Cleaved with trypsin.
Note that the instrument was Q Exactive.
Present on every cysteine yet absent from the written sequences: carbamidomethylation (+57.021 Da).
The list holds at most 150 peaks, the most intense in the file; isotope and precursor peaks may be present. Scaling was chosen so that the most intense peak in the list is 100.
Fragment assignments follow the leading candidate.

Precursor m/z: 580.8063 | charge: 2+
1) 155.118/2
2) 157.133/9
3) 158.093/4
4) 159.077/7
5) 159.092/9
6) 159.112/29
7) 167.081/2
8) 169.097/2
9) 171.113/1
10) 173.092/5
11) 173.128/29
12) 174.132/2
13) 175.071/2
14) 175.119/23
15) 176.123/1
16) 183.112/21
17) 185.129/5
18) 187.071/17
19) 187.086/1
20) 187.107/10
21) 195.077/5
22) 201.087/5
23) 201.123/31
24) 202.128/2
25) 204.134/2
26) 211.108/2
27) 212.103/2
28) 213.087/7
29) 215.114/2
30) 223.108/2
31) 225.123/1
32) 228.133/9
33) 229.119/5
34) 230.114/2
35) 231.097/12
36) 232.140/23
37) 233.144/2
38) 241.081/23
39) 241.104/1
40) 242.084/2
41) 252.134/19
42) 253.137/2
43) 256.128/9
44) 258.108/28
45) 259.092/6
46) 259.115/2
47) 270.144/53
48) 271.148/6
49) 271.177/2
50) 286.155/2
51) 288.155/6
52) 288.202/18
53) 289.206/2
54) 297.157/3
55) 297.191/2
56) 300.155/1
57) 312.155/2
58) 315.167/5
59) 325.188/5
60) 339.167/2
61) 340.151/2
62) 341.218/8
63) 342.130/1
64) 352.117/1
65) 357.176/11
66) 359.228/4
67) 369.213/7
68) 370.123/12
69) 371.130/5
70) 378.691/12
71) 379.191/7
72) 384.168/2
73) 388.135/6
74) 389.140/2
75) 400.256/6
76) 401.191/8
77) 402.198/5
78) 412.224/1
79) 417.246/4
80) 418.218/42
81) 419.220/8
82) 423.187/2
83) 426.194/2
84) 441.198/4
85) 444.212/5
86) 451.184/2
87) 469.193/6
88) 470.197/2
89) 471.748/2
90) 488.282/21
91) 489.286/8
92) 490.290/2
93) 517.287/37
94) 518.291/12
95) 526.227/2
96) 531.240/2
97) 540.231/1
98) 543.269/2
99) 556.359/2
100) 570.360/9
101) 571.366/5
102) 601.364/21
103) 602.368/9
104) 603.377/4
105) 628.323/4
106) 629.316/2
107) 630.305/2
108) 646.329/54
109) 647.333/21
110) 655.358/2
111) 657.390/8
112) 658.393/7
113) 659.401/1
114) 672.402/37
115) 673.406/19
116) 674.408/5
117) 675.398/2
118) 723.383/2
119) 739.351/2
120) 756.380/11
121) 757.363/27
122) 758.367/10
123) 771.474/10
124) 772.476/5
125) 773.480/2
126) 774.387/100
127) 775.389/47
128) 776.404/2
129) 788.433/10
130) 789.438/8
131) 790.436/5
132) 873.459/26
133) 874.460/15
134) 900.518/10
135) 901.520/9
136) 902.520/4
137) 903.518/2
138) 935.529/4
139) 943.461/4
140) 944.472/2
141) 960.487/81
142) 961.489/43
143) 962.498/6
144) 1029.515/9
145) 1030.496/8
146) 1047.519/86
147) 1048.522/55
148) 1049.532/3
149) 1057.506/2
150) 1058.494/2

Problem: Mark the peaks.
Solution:
y1-NH3: 158.09
imm W: 159.09
int SV-CO: 159.11
int SV-H2O: 169.10
a2: 173.13
a2 isotope: 174.13
int SS: 175.07
y1: 175.12
y1 isotope: 176.12
b2-H2O: 183.11
int SV: 187.11
b2: 201.12
b2 isotope: 202.13
int EV-H2O: 211.11
y2-NH3: 215.11
int VQ: 228.13
int EV: 229.12
int QE-CO: 230.11
y2: 232.14
y2 isotope: 233.14
int QE: 258.11
b3-H2O: 270.14
b3-H2O isotope: 271.15
int VW: 286.16
b3: 288.16
int SVQ-H2O: 297.16
int SVQ: 315.17
int VQE-H2O: 339.17
int VQE: 357.18
b4-H2O: 369.21
y6-H2O^2+: 378.69
y6-H2O^2+ isotope: 379.19
y3-NH3: 401.19
int SSVQ: 402.20
y3: 418.22
y3 isotope: 419.22
y4: 517.29
y4 isotope: 518.29
y5-H2O: 628.32
y5: 646.33
y5 isotope: 647.33
y6-H2O: 756.38
y6-NH3: 757.36
y6-NH3 isotope: 758.37
y6: 774.39
y6 isotope: 775.39
y7: 873.46
y7 isotope: 874.46
y8-NH3: 943.46
y8-NH3 isotope: 944.47
y8: 960.49
y8 isotope: 961.49
y8 2nd isotope: 962.50
y9-H2O: 1029.52
y9-NH3: 1030.50
y9: 1047.52
y9 isotope: 1048.52
y9 2nd isotope: 1049.53

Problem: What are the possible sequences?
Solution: ISSVQEVWGR (0.99)

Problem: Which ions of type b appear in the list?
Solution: b2 and b3.